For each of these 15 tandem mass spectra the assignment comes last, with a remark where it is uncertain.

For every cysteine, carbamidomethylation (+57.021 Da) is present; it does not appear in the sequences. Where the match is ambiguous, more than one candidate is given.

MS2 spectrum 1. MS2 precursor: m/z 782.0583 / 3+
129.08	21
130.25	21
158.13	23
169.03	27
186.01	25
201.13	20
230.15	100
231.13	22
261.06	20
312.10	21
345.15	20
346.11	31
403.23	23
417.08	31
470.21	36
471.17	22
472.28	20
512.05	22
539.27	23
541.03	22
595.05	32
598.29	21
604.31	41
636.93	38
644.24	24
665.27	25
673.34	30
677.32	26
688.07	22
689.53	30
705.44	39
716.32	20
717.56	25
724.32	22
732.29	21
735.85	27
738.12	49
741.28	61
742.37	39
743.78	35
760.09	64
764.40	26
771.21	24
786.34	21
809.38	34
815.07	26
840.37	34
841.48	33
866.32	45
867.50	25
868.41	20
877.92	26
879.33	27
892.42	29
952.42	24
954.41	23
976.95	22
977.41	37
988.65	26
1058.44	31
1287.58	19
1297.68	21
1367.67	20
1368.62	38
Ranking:
#1 TQYPAACNAAETLLVHTDVAAK - 0.90
Mods: only the fixed ones; Theoretical neutral mass: 2343.1529 Da; Backbone bonds with an ion: 7 of 21; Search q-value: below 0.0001; Protein: Gamma-glutamyl phosphate reductase (proA, Q112S1)
Explained peaks: 230.15 b2+; 741.28 y7+; 604.31 y6+; 977.41 b9+; 743.78 b14-H2O++; 840.37 y8+; 1058.44 y20++; 892.42 y17++; 724.32 y7-NH3+; 976.95 y19++; 129.08 y1-H2O+; 1367.67 y13+; 201.13 y2-NH3+

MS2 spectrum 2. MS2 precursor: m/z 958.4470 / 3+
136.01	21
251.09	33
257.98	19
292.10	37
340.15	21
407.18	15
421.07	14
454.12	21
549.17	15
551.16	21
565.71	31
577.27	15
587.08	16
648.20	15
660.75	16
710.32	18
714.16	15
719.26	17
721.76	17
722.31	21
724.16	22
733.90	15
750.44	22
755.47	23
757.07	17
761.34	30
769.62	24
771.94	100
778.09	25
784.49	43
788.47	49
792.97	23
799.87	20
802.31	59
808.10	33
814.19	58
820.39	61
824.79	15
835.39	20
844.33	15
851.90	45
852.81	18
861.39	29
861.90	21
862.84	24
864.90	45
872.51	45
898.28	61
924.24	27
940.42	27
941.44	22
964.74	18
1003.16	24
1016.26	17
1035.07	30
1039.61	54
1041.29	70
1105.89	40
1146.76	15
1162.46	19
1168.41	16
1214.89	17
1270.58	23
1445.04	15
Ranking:
#1 DYYQEQNPNPQNINSQGIVQHCVK - 0.60
#2 another sequence or form - 0.40
Explained peaks: 251.09 a2+; 861.39 y15++; 924.24 b7-NH3+; 940.42 y8+; 136.01 Y immonium

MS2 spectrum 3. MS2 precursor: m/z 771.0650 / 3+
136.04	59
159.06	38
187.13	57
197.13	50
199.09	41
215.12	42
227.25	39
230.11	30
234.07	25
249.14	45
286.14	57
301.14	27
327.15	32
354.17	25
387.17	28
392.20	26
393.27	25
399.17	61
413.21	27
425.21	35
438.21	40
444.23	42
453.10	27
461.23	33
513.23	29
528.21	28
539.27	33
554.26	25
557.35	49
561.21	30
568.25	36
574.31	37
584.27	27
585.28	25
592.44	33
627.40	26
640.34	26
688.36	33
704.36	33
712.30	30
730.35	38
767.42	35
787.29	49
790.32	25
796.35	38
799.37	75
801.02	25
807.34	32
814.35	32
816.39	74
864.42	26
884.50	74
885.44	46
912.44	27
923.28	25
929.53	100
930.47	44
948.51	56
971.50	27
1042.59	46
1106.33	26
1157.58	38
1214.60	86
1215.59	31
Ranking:
#1 YIPSATVTAWDASPFM[Oxidation]IIVGR - 0.90
Mods: oxidation on M16; Theoretical neutral mass: 2310.1718 Da; Backbone bonds with an ion: 6 of 20; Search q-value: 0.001; Protein: Methyltransferase type 11 (Tery_4441, Q10WE6)
Explained peaks: 136.04 Y immonium; 948.51 y8+; 557.35 y5+; 249.14 a2+; 444.23 y4+; 159.06 W immonium; 704.36 y6+ or y12++; 461.23 b4+; 539.27 y5-H2O+; 554.26 y10++; 790.32 y14++

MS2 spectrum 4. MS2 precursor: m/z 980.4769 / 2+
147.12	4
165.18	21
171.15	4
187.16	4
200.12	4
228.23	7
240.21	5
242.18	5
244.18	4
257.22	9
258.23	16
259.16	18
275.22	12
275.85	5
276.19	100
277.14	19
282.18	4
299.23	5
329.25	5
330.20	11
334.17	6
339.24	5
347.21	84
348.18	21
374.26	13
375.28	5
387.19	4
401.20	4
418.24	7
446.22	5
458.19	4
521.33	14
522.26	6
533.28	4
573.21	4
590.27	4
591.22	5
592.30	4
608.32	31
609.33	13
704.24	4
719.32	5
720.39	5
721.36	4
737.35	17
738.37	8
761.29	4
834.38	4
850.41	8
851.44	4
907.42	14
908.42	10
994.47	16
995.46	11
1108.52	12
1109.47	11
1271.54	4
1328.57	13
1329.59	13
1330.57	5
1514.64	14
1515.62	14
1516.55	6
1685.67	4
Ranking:
#1 FQAVGEGYNSGLESFVQK - 0.99
Mods: none; Theoretical neutral mass: 1958.9374 Da; Backbone bonds with an ion: 15 of 17; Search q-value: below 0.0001; Protein: Stress protein (Tery_5062, Q10UV8)
Explained peaks: 276.19 b2+; 347.21 b3+; 608.32 y5+; 259.16 b2-NH3+; 737.35 y6+; 258.23 b2-H2O+ or y2-NH3+; 994.47 y9+; 521.33 y4+; 1515.62 y14+ M+1; 1514.64 y14+; 907.42 y8+; 609.33 y5+ M+1; 1328.57 y12+; 374.26 y3+; 1329.59 y12+ M+1; 1108.52 y10+; 275.22 y2+; 995.46 y9+ M+1; 330.20 b3-NH3+; 257.22 y2-H2O+; 738.37 y6+ M+1; 850.41 y7+; 418.24 a4+; 522.26 y4+ M+1; 591.22 y5-NH3+; 329.25 b3-H2O+; 719.32 y6-H2O+; 375.28 y3+ M+1; 446.22 b4+; 1271.54 y11+; 1685.67 b16+; 590.27 y5-H2O+; 834.38 b8-H2O+; 147.12 y1+; 851.44 y7+ M+1

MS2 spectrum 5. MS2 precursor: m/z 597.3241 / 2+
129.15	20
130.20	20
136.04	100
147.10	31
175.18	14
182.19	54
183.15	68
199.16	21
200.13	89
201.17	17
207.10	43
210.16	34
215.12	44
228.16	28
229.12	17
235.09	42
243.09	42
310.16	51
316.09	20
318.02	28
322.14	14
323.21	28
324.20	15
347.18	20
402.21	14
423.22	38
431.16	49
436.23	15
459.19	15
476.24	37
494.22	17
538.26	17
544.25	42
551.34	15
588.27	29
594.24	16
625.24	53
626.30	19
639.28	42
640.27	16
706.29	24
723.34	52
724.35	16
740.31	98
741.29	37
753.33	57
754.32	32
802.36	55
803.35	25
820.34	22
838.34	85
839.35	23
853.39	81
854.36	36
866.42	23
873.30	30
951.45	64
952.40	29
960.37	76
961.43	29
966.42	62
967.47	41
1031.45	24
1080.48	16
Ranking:
#1 QVILDSDLYK - 0.99
Mods: none; Theoretical neutral mass: 1192.6340 Da; Backbone bonds with an ion: 8 of 9; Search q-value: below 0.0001; Protein: Anion-transporting ATPase (Tery_0875, Q117P6)
Explained peaks: 136.04 Y immonium; 740.31 y6+; 200.13 a2+; 853.39 y7+; 966.42 y8+; 753.33 b7-H2O+; 625.24 y5+; 310.16 y2+; 967.47 y8+ M+1; 423.22 y3+; 741.29 y6+ M+1; 854.36 y7+ M+1; 210.16 b2-H2O+; 754.32 b7-H2O+ M+1; 147.10 y1+; 588.27 parent-H2O++; 228.16 b2+; 323.21 b3-H2O+; 866.42 b8-H2O+; 129.15 y1-H2O+; 626.30 y5+ M+1; 538.26 y4+; 551.34 b5-H2O+; 436.23 b4-H2O+

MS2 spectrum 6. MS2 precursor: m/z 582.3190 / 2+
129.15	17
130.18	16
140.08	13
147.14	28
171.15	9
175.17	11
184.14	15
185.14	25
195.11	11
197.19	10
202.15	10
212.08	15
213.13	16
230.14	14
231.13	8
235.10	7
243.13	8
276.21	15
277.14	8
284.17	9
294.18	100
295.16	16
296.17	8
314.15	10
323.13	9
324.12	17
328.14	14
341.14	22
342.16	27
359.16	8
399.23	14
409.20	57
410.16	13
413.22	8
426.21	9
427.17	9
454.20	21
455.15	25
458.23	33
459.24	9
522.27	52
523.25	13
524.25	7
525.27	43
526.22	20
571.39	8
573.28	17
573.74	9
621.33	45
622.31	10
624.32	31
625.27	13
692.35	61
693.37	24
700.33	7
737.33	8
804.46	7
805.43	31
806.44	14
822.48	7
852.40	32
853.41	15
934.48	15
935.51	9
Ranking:
#1 QTELAVIDFK - 0.99
Mods: none; Theoretical neutral mass: 1162.6234 Da; Backbone bonds with an ion: 8 of 9; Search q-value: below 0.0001; Protein: Lysozyme (Tery_4180, Q10X39)
Explained peaks: 294.18 y2+; 692.35 y6+; 409.20 y3+; 522.27 y4+; 621.33 y5+; 525.27 b5-H2O+; 852.40 b8-H2O+; 624.32 b6-H2O+; 805.43 y7+; 147.14 y1+; 342.16 b3-NH3+; 455.15 b4-NH3+; 693.37 y6+ M+1; 341.14 b3-H2O+; 454.20 b4-H2O+; 129.15 y1-H2O+; 573.28 parent-H2O++; 213.13 b2-NH3+; 934.48 y8+; 276.21 y2-H2O+; 212.08 b2-H2O+; 230.14 b2+; 806.44 y7+ M+1; 523.25 y4+ M+1; 410.16 y3+ M+1; 202.15 a2+; 622.31 y5+ M+1; 935.51 y8+ M+1; 737.33 b7-H2O+; 359.16 b3+

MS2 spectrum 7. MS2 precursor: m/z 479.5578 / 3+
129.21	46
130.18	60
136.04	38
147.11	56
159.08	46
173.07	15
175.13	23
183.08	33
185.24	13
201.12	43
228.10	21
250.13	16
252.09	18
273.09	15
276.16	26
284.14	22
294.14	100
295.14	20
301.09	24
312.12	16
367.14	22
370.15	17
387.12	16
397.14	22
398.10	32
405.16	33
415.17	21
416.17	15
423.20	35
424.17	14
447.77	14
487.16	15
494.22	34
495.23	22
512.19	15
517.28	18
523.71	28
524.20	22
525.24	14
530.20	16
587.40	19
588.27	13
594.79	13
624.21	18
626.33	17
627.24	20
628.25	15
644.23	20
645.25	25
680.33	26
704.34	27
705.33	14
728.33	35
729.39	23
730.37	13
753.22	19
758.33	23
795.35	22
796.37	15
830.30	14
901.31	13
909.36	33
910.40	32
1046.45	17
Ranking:
#1 LNYHNDWAEFK - 0.99
Mods: none; Theoretical neutral mass: 1435.6521 Da; Backbone bonds with an ion: 9 of 10; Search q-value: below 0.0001; Protein: Putative tRNA (cytidine(34)-2'-O)-methyltransferase (Tery_0238, Q119U9)
Explained peaks: 294.14 y2+; 147.11 y1+; 159.08 W immonium; 136.04 Y immonium; 423.20 y3+; 494.22 y4+; 909.36 y7+; 405.16 y3-H2O+; 398.10 y6++; 523.71 y8++; 276.16 y2-H2O+; 680.33 y5+; 795.35 y6+; 228.10 b2+; 370.15 b6-H2O++; 1046.45 y8+; 424.17 y3+ M+1

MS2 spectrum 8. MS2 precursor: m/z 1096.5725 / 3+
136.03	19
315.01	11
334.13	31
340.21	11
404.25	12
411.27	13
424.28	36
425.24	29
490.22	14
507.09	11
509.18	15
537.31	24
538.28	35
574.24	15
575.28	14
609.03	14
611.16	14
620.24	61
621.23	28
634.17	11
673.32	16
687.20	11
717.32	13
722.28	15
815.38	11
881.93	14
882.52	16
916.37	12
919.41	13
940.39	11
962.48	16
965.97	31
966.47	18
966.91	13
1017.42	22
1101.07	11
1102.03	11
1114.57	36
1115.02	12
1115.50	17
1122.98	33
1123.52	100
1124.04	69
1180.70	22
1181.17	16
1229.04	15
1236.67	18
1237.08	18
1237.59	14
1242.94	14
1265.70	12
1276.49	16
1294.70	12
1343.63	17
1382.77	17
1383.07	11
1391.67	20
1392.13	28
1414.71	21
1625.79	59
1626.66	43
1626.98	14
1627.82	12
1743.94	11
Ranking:
#1 SQAGYPVINIPGCPAHPDWISQILVAVATGR - 0.90
Mods: only the fixed ones; Theoretical neutral mass: 3286.6921 Da; Backbone bonds with an ion: 10 of 30; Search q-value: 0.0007; Protein: NADH ubiquinone oxidoreductase, 20 kDa subunit (Tery_3369, Q10Z53)
Explained peaks: 1123.52 y21++; 1625.79 y15+; 1626.66 y15+ M+1; 1114.57 y11+; 965.97 y18++; 1391.67 y26++; 136.03 Y immonium; 1236.67 y23++; 673.32 y7+; 574.24 y6+; 881.93 y16++; 490.22 b5-NH3+; 404.25 y4+; 507.09 b5+

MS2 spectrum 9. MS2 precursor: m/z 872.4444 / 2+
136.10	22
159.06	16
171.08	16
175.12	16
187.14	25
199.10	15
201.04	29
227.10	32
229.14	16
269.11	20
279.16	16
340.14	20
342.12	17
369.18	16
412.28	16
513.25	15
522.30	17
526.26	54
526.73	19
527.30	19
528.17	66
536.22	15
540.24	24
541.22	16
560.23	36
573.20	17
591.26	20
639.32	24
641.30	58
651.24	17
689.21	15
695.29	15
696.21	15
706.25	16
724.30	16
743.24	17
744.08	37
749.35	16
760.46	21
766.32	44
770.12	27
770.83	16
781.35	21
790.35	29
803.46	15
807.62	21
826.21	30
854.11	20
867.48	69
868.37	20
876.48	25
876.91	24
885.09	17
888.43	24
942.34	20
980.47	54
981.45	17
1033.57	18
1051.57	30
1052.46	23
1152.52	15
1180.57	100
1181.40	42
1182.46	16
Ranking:
#1 LREEIPEIAEVESVM - 0.90
Mods: none; Theoretical neutral mass: 1742.8761 Da; Backbone bonds with an ion: 6 of 14; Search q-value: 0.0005; Protein: Nitrogen-fixing NifU-like (Tery_3402, Q10Z21)
Explained peaks: 1180.57 b10+; 867.48 b7+; 528.17 b4+; 641.30 b5+; 526.26 b9++; 980.47 b8+; 1181.40 b10+ M+1; 1051.57 b9+; 1052.46 b9+ M+1; 868.37 b7+ M+1; 1033.57 b9-H2O+; 981.45 b8+ M+1

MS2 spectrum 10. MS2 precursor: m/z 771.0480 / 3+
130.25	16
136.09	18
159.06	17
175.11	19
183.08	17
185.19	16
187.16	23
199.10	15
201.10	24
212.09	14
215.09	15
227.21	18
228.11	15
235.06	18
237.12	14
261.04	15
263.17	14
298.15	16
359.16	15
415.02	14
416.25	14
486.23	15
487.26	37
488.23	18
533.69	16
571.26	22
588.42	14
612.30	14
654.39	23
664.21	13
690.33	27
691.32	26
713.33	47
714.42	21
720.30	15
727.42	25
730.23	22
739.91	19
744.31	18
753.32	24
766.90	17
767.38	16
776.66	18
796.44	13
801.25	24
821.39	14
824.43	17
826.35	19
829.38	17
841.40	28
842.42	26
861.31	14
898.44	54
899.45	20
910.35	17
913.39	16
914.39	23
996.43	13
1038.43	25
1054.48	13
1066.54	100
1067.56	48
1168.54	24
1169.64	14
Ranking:
#1 WQNPWTGEVM[Oxidation]PAGPNTALGLR - 0.90
Mods: oxidation on M10; Theoretical neutral mass: 2310.1215 Da; Backbone bonds with an ion: 5 of 20; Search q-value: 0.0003; Protein: ErfK/YbiS/YcfS/YnhG (Tery_2124, Q113G5)
Explained peaks: 1066.54 y11+; 898.44 y9+; 1067.56 y11+ M+1; 841.40 y8+; 899.45 y9+ M+1; 175.11 y1+; 744.31 y7+; 824.43 y8-NH3+; 159.06 W immonium; 533.69 y11++; 298.15 b2-NH3+; 612.30 y6-H2O+

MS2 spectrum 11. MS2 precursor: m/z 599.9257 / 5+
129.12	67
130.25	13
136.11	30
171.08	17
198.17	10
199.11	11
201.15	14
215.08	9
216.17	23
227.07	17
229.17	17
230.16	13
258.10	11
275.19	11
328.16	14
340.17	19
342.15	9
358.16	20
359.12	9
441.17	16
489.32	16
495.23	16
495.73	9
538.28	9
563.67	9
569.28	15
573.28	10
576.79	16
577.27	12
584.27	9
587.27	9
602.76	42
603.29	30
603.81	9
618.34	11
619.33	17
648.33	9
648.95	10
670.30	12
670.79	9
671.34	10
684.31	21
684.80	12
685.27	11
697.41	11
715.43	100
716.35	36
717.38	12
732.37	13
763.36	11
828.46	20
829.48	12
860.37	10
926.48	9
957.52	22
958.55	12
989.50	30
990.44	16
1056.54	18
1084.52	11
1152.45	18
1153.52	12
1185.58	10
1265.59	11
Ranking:
#1 SKPEIAAHLQEYLTTQEVELPETLKK - 0.99
Mods: none; Theoretical neutral mass: 2994.5914 Da; Backbone bonds with an ion: 11 of 25; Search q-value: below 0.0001; Protein: L-glutamate gamma-semialdehyde dehydrogenase (Tery_3446, Q10YY5)
Explained peaks: 715.43 y6+; 129.12 y1-H2O+; 602.76 b11++; 716.35 y6+ M+1; 136.11 Y immonium; 216.17 b2+; 957.52 y8+; 684.31 b12++; 828.46 y7+; 358.16 y6++; 1056.54 y9+; 489.32 y4+; 958.55 y8+ M+1; 829.48 y7+ M+1; 275.19 y2+; 199.11 b2-NH3+; 1084.52 b19++; 618.34 y5+; 697.41 b7+; 1185.58 y10+ or y20++; 198.17 b2-H2O+; 538.28 b5-NH3+ or b10++

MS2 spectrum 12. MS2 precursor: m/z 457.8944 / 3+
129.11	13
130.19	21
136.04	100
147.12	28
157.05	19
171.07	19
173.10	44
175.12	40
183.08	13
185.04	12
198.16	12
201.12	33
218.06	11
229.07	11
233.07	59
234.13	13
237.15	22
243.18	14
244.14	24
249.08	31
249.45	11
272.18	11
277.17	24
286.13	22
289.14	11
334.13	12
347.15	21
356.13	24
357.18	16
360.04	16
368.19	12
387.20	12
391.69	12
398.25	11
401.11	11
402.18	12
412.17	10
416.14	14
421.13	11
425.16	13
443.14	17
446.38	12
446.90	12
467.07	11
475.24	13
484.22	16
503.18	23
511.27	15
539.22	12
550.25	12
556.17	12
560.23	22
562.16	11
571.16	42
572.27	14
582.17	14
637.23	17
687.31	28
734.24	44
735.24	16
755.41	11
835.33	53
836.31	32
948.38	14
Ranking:
#1 FIYLTYSHGDR - 0.99
Mods: none; Theoretical neutral mass: 1370.6619 Da; Backbone bonds with an ion: 8 of 10; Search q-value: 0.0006; Protein: Glucose sorbosone dehydrogenase (Tery_4458, Q10WC9)
Explained peaks: 136.04 Y immonium; 233.07 a2+; 835.33 y7+; 734.24 y6+; 571.16 y5+; 175.12 y1+; 836.31 y7+ M+1; 286.13 y5++; 347.15 y3+; 157.05 y1-H2O+; 484.22 y4+; 735.24 y6+ M+1; 572.27 y5+ M+1; 948.38 y8+; 556.17 y9++; 401.11 b6++

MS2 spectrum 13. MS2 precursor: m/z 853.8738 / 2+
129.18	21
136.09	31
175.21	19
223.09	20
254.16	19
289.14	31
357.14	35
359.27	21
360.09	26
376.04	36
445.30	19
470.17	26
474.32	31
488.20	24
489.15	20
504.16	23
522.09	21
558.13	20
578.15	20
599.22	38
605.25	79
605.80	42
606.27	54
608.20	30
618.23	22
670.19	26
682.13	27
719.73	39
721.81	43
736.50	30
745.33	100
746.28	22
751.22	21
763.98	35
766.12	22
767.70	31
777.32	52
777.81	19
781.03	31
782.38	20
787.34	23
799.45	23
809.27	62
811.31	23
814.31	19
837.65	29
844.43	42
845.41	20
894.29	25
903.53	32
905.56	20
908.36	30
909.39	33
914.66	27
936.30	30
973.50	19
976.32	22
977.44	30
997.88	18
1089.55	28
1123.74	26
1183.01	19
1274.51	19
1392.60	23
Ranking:
#1 YSSSNMEVGM[Oxidation]PDFVK - 0.90
Mods: oxidation on M10; Theoretical neutral mass: 1705.7328 Da; Backbone bonds with an ion: 4 of 14; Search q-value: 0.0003; Protein: Acetolactate synthase (Tery_2843, Q110Q7)
Explained peaks: 605.25 y5+; 809.27 y7+; 844.43 parent-H2O++; 908.36 y8+; 670.19 b6+; 799.45 b7+; 522.09 b5-NH3+; 223.09 a2+

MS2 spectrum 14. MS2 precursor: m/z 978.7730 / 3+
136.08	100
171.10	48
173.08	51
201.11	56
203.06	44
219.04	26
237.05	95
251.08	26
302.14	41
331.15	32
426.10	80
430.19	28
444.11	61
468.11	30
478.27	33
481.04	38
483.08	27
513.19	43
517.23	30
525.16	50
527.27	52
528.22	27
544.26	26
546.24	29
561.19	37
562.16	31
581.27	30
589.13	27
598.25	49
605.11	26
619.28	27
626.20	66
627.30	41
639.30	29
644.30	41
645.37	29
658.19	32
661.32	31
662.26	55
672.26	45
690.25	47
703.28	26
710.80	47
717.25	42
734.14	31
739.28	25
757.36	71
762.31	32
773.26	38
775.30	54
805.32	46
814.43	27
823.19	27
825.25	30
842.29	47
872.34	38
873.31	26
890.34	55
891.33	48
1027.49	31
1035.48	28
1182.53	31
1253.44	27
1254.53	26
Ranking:
#1 TVTCSLLDYEAGSEAATYFDYVIGAMS - 0.90
Mods: only the fixed ones; Theoretical neutral mass: 2933.2987 Da; Backbone bonds with an ion: 9 of 26; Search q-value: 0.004; Protein: Phycobilisome protein (Tery_3650, Q10YG0)
Explained peaks: 136.08 Y immonium; 237.05 y2+; 757.36 b7-H2O+; 444.11 b4-H2O+; 201.11 b2+; 890.34 b8+; 662.26 b6+; 775.30 b7+; 173.08 a2+; 690.25 b13-H2O++; 644.30 b6-H2O+; 302.14 b3+; 872.34 b8-H2O+; 478.27 y5+; 1182.53 b10+; 1035.48 b9-H2O+; 1253.44 b11+; 873.31 b8-H2O+ M+1; 219.04 y2-H2O+; 1254.53 b11+ M+1

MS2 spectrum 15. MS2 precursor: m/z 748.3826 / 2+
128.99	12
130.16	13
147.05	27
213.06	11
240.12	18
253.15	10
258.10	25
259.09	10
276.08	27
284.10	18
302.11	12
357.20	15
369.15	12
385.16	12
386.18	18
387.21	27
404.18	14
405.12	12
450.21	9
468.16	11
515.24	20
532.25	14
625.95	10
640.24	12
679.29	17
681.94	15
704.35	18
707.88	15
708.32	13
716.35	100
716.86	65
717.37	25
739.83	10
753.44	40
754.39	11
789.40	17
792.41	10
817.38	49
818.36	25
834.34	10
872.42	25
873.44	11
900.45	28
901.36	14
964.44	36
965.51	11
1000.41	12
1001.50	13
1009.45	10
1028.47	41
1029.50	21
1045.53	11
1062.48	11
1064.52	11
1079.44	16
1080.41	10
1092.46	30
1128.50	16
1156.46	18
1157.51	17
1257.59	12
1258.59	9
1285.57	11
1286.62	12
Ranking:
#1 LRDM[Oxidation]TALFQQEK - 0.99
Mods: oxidation on M4; Theoretical neutral mass: 1494.7501 Da; Backbone bonds with an ion: 7 of 11; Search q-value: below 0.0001; Protein: ATP-binding region, ATPase-like (Tery_4127, Q10X89)
Explained peaks: 817.38 b7+; 964.44 y8+; 1092.46 b9+; 276.08 y2+; 147.05 y1+; 818.36 b7+ M+1; 258.10 y2-H2O+; 515.24 y4-NH3+ or b4-NH3+; 386.18 y3-H2O+; 704.35 b6+; 789.40 a7+; 679.29 y5+; 357.20 a3+; 532.25 y4+ or b4+; 404.18 y3+; 128.99 y1-H2O+; 385.16 b3+; 965.51 y8+ M+1; 1064.52 a9+; 792.41 y6+; 253.15 b2-NH3+

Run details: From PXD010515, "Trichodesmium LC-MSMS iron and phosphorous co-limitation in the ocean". This sample is of Trichodesmium erythraeum IMS101 origin. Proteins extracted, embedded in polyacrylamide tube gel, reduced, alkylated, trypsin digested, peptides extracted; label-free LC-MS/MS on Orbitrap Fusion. Sample conditions: strain: IMS101. Protease: trypsin. MS/MS acquired on Orbitrap Fusion. The fragment scans are low resolution (about ±0.5 m/z).